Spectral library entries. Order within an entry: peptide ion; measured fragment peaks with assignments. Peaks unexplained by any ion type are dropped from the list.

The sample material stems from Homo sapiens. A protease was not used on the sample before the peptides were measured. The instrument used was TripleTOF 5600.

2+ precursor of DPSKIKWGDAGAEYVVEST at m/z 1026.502
'136.075' '45' immonium Y
'282.111' '40' b3-H2O
'300.119' '42' b3
'428.213' '36' b4
'541.295' '56' b5
'669.406' '36' b6
'678.339' '63' b13^2
'759.872' '100' b14^2
'809.394' '27' b15^2
'923.465' '42' b17^2
'968.976' '50' y18^2
'1155.586' '37' b11
'1226.607' '45' b12
'1355.666' '47' b13
Est. probability: 0.99